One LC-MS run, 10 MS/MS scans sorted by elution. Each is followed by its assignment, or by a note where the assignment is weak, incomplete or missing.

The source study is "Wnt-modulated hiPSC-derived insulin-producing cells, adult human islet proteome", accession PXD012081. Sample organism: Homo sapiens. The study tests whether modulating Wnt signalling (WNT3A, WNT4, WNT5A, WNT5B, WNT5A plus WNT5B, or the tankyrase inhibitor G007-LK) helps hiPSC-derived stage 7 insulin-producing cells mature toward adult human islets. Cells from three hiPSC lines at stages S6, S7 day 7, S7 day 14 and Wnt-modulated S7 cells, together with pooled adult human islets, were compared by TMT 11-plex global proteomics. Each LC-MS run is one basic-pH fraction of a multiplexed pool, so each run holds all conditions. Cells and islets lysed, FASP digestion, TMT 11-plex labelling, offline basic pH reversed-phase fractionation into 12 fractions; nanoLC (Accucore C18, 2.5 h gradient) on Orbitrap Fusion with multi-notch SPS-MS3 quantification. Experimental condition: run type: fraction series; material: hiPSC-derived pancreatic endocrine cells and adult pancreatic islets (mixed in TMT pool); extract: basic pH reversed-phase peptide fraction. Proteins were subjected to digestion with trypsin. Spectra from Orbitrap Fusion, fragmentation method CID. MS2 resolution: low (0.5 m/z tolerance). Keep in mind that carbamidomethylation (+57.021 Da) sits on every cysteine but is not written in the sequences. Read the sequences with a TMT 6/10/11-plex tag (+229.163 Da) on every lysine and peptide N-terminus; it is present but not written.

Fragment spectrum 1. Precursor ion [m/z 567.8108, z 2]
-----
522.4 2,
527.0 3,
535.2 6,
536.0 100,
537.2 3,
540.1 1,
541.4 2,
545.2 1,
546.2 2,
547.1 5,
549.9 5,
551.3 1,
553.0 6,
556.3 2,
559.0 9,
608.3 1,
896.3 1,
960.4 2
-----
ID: NM(ox)GVIAER, 60%
Labelled peaks: 559.0 is prec-H2O++

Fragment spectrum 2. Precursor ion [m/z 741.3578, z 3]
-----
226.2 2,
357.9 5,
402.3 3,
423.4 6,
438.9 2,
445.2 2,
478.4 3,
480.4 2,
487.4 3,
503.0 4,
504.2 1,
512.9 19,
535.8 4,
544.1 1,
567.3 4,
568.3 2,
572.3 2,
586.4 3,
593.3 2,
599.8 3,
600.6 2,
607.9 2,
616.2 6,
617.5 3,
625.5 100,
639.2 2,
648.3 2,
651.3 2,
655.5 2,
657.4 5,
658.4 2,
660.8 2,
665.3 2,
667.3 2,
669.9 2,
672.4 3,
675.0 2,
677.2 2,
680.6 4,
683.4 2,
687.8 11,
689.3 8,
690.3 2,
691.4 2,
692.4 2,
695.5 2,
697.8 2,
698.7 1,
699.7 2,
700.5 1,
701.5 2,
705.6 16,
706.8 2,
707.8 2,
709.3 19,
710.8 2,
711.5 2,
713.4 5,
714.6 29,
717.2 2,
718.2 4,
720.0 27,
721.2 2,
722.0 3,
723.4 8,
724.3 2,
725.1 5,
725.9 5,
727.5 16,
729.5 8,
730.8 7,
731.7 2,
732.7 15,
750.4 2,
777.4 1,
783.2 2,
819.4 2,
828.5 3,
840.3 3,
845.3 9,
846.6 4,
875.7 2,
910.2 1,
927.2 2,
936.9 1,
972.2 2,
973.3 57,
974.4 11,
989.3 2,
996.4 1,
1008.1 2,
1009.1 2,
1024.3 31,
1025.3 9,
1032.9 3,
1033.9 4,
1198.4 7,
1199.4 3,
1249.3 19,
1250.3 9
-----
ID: TAPSAGMQPQPSLCSSAM(ox)R, 99%
Cleavages seen: 10 of 18
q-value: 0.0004
Protein match: Calcium/calmodulin-dependent protein kinase type II subunit gamma (CAMK2G, Q13555)
Labelled peaks: 567.3 is y5, 840.3 is y7, 512.9 is y9++, 1249.3 is y11, 625.5 is y11++, 689.3 is y12++, 402.3 is b2, 586.4 is b4, 657.4 is b5, 845.3 is b7, 973.3 is b8, 535.8 is b9++, 1198.4 is b10, 599.8 is b10++, 648.3 is b11++, 828.5 is b14++, 709.3 is y6-H2O, 1024.3 is y9 or b18++, 658.4 is b5 isotope, 974.4 is b8 isotope, 1199.4 is b10 isotope, 1250.3 is y11 isotope

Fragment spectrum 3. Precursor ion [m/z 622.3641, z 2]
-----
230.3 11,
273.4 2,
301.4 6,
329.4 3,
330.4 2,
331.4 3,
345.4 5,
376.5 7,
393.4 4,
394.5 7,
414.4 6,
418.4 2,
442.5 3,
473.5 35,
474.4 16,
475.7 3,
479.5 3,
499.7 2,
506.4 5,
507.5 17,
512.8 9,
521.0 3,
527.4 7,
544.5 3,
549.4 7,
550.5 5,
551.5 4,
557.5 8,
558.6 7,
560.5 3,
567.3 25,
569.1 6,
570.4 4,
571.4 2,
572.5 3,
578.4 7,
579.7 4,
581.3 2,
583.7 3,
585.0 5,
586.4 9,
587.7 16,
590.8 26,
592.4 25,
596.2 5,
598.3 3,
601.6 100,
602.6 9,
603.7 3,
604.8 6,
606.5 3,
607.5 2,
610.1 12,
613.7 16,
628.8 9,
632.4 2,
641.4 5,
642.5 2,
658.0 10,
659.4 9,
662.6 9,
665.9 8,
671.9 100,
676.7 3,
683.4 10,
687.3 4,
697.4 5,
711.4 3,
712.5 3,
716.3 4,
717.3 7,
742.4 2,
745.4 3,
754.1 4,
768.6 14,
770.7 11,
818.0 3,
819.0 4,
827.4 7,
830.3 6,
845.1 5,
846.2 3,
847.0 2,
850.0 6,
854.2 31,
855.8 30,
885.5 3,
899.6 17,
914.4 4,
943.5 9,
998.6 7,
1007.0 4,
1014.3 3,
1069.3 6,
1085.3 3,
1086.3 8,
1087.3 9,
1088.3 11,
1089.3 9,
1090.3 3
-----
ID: ALLNEEVAR, 90%
Cleavages seen: 7 of 8
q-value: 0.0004
Protein match: Lecithin retinol acyltransferase (LRAT, O95237)
Labelled peaks: 345.4 is y3, 943.5 is y8, 301.4 is b1, 414.4 is b2, 527.4 is b3, 641.4 is b4, 770.7 is b5, 899.6 is b6, 998.6 is b7, 586.4 is y5-NH3, 273.4 is a1, 613.7 is prec-H2O++, 642.5 is b4 isotope

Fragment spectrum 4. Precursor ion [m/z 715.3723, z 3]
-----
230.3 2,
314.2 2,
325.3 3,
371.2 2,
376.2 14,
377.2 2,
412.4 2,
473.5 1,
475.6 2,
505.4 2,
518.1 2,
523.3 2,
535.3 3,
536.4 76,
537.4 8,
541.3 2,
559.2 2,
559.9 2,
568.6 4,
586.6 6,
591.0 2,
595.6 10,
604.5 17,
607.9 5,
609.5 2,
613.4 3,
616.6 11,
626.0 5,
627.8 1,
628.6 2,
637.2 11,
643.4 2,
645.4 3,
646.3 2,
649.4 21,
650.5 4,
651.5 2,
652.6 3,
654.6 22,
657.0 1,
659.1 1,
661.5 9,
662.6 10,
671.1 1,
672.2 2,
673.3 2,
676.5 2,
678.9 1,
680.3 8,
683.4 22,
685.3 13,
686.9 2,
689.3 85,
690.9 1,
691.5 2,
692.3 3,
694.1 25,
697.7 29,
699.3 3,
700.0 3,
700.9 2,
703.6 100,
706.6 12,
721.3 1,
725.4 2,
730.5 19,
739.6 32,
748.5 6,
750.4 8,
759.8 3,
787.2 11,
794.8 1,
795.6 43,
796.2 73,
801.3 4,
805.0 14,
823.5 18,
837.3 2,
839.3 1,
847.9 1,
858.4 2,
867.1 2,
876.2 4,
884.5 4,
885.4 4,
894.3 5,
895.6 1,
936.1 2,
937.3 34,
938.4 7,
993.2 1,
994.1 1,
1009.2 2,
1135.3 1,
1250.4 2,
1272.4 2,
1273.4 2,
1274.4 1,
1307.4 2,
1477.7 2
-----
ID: TYDTINPTDGSTICK, 99%
Cleavages seen: 10 of 14
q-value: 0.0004
Protein match: Mitochondrial 10-formyltetrahydrofolate dehydrogenase (ALDH1L2, Q3SY69)
Labelled peaks: 376.2 is y1, 536.4 is y2, 649.4 is y3, 325.3 is y3++, 750.4 is y4, 837.3 is y5, 894.3 is y6, 604.5 is y9++, 661.5 is y10++, 609.5 is b3, 823.5 is b5, 937.3 is b6, 568.6 is b8++, 626.0 is b9++, 654.6 is b10++, 697.7 is b11++, 748.5 is b12++, 805.0 is b13++, 692.3 is b4-H2O, 645.4 is b10-H2O++, 689.3 is b11-H2O++, 739.6 is b12-H2O++, 796.2 is b13-H2O++, 595.6 is y9-H2O++ or y9-NH3++, 377.2 is y1 isotope, 537.4 is y2 isotope, 650.5 is y3 isotope, 938.4 is b6 isotope

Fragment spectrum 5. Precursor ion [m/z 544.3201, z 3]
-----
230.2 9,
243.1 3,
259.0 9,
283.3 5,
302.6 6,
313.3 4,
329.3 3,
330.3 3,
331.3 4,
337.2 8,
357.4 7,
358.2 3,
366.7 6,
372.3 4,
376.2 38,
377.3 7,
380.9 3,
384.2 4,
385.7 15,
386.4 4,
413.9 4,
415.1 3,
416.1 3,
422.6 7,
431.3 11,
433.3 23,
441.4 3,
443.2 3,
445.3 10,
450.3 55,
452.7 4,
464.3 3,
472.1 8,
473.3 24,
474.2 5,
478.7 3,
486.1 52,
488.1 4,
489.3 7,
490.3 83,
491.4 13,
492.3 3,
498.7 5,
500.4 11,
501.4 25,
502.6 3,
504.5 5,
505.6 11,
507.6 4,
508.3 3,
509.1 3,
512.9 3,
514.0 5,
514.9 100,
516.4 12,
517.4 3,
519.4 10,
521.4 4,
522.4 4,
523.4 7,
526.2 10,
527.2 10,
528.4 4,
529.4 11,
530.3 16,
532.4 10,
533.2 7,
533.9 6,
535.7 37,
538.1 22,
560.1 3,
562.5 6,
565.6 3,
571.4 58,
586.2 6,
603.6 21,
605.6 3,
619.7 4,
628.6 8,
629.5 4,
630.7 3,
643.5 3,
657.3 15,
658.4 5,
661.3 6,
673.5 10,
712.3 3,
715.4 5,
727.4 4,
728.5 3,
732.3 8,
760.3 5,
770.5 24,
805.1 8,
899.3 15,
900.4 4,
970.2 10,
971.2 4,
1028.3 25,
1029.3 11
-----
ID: IADQLEELNK, 99%
Cleavages seen: 7 of 9
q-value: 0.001
Protein match: BAG family molecular chaperone regulator 1 (BAG1, Q99933)
Labelled peaks: 376.2 is y1, 490.3 is y2, 603.6 is y3, 431.3 is y5++, 529.4 is b3, 657.3 is b4, 770.5 is b5, 385.7 is b5++, 450.3 is b6++, 514.9 is b7++, 571.4 is b8++, 473.3 is y2-NH3, 501.4 is a3, 377.3 is y1 isotope, 474.2 is y2-NH3 isotope, 491.4 is y2 isotope, 658.4 is b4 isotope

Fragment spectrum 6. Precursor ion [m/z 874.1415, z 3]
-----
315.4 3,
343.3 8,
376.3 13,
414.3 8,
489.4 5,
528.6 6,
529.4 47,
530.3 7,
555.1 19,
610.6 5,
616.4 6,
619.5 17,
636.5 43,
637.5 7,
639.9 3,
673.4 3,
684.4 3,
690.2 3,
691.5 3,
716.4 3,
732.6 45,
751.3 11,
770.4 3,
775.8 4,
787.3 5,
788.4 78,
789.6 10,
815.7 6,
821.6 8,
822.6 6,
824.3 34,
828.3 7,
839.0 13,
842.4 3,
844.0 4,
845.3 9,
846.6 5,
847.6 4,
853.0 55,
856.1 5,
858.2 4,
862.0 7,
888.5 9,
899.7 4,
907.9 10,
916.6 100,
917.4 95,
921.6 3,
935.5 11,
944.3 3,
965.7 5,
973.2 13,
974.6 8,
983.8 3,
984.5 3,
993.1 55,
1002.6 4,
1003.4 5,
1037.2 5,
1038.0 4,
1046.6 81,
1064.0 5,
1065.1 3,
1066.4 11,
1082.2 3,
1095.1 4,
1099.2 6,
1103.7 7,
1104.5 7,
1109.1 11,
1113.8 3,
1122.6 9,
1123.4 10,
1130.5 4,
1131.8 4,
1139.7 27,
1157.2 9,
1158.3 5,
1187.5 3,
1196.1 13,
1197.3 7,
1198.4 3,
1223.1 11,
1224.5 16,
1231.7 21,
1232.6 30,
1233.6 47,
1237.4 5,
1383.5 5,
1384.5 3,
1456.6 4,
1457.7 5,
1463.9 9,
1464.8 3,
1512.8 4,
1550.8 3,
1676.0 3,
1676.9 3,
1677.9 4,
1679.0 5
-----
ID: LADSGDGAGPSPEEKDFLK, 99%
Cleavages seen: 16 of 18
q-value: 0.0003
Protein match: G-patch domain and KOW motifs-containing protein (GPKOW, Q92917)
Labelled peaks: 376.3 is y1, 489.4 is y2, 636.5 is y3, 751.3 is y4, 555.1 is y5++, 1463.9 is y8, 732.6 is y8++, 1550.8 is y9, 824.3 is y10++, 853.0 is y11++, 974.6 is y14++, 1046.6 is y16++, 343.3 is b1, 414.3 is b2, 529.4 is b3, 616.4 is b4, 673.4 is b5, 788.4 is b6, 845.3 is b7, 916.6 is b8, 1512.8 is b14, 935.5 is b15++, 993.1 is b16++, 1066.4 is b17++, 1123.4 is b18++, 770.4 is b6-H2O, 315.4 is a1, 888.5 is y12++ or a8, 1139.7 is y18++ or b11-H2O, 530.3 is b3 isotope, 637.5 is y3 isotope, 789.6 is b6 isotope, 1464.8 is y8 isotope

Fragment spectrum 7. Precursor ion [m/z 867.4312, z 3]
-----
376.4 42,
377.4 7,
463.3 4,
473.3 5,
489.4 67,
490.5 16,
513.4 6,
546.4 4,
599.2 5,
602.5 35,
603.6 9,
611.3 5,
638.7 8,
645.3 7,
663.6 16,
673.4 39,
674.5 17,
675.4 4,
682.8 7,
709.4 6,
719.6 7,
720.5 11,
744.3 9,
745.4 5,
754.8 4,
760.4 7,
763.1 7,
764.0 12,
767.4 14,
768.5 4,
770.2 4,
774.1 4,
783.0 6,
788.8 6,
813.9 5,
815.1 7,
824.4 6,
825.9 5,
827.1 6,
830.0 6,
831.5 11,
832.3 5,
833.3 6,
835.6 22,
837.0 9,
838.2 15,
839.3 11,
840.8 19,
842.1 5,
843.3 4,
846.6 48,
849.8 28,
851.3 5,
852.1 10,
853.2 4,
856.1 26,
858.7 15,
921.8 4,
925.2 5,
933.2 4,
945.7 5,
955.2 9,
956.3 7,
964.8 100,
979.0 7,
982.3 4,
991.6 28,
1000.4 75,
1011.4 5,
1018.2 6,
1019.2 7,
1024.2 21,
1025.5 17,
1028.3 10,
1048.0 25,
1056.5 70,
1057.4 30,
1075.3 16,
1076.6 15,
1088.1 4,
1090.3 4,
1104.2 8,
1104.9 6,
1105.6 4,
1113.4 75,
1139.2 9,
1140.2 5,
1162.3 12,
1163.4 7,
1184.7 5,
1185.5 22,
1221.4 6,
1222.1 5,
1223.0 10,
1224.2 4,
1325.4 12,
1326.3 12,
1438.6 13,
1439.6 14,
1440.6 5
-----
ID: CM(ox)ATESVDGELSGCNAAILK, 99%
Cleavages seen: 10 of 19
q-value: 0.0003
Protein match: Histone-lysine N-methyltransferase EHMT2 (EHMT2, Q96KQ7)
Labelled peaks: 376.4 is y1, 489.4 is y2, 602.5 is y3, 673.4 is y4, 744.3 is y5, 858.7 is y6, 638.7 is y10++, 709.4 is b4, 838.2 is b5, 1325.4 is b10, 663.6 is b10++, 1438.6 is b11, 964.8 is b16++, 1056.5 is b18++, 1113.4 is b19++, 1000.4 is b17++ or y7-H2O, 377.4 is y1 isotope, 490.5 is y2 isotope, 603.6 is y3 isotope, 674.5 is y4 isotope, 745.4 is y5 isotope, 1326.3 is b10 isotope, 1439.6 is b11 isotope

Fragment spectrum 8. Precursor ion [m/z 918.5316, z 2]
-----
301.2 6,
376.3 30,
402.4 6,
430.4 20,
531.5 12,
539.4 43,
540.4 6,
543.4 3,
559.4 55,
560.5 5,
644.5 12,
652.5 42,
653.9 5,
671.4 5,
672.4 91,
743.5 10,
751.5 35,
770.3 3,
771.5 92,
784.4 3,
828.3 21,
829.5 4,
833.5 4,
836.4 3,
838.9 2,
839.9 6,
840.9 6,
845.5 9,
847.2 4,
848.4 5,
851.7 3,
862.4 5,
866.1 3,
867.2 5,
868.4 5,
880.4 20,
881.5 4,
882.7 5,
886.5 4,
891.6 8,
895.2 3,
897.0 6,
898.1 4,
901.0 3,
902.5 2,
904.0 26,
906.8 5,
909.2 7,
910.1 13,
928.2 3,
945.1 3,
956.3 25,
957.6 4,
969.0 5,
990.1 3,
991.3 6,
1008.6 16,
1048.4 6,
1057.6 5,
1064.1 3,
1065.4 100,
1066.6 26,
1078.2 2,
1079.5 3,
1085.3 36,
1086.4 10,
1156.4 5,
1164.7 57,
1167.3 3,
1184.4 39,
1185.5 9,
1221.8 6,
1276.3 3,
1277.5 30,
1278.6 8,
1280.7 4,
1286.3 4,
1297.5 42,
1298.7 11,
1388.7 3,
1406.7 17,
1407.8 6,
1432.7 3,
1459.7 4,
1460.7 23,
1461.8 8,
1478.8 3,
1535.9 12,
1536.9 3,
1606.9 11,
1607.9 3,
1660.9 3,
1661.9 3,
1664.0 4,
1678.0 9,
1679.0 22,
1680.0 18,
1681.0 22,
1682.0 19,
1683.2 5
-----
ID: AEELVGQEVLYK, 99%
Cleavages seen: 11 of 11
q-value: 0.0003
Protein match: Phospholipase A and acyltransferase 3 (PLAAT3, P53816)
Labelled peaks: 376.3 is y1, 539.4 is y2, 652.5 is y3, 751.5 is y4, 880.4 is y5, 1008.6 is y6, 1065.4 is y7, 1164.7 is y8, 1277.5 is y9, 1406.7 is y10, 1535.9 is y11, 301.2 is b1, 430.4 is b2, 559.4 is b3, 672.4 is b4, 771.5 is b5, 828.3 is b6, 956.3 is b7, 1085.3 is b8, 1184.4 is b9, 1297.5 is b10, 1460.7 is b11, 862.4 is y5-H2O, 1388.7 is y10-H2O, 1280.7 is b10-NH3, 402.4 is a2, 531.5 is a3, 644.5 is a4, 743.5 is a5, 1057.6 is a8, 540.4 is y2 isotope, 560.5 is b3 isotope, 829.5 is b6 isotope, 881.5 is y5 isotope, 1086.4 is b8 isotope, 1185.5 is b9 isotope, 1278.6 is y9 isotope, 1298.7 is b10 isotope, 1407.8 is y10 isotope, 1461.8 is b11 isotope, 1536.9 is y11 isotope

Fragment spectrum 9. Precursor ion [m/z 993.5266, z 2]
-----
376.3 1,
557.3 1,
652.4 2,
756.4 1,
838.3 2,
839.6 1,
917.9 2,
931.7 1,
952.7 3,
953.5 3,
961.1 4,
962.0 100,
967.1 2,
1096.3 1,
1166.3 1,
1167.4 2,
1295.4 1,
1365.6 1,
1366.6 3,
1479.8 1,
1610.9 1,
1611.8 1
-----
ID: M(ox)MLAQAQESVFEK, 65% / MM(ox)LAQAQESVFEK, 25%
The doubt is over which residue is modified.
Protein match: Rhophilin-2 (RHPN2, Q8IUC4)
Labelled peaks, taking the likeliest candidate: 652.4 is y3, 838.3 is y5, 967.1 is y6

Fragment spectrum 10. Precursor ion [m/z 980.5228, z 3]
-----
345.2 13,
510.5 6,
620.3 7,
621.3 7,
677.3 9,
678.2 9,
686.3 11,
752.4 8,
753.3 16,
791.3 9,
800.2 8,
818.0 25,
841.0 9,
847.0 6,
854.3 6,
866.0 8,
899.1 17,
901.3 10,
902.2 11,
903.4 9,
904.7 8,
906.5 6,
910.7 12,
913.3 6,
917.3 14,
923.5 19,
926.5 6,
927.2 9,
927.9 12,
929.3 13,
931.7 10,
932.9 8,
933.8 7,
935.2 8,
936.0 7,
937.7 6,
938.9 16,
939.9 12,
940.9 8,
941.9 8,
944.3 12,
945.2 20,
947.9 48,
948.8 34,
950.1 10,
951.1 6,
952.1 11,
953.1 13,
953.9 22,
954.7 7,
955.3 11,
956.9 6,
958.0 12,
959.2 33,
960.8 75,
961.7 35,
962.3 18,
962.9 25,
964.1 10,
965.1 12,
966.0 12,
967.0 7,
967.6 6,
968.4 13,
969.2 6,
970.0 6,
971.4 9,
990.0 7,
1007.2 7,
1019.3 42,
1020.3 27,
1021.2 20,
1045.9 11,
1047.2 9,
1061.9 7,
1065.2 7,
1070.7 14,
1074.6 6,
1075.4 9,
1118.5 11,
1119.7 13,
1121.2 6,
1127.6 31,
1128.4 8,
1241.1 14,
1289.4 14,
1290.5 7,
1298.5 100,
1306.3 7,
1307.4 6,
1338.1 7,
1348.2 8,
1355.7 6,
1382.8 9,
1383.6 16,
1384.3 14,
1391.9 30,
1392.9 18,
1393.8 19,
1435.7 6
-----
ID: LRYEIDTGEETKFVNPEDVAR, 99%
Cleavages seen: 11 of 20
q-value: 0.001
Protein match: Heat shock 70 kDa protein 14 (HSPA14, Q0VDF9)
Labelled peaks: 345.2 is y3, 686.3 is y6, 800.2 is y7, 753.3 is y11++, 910.7 is y14++, 960.8 is y15++, 1075.4 is y17++, 791.3 is b4, 904.7 is b5, 510.5 is b6++, 1435.7 is b10, 947.9 is b12++, 1070.7 is b14++, 1127.6 is b15++, 1241.1 is b17++, 1298.5 is b18++, 866.0 is b18+++, 1383.6 is b20++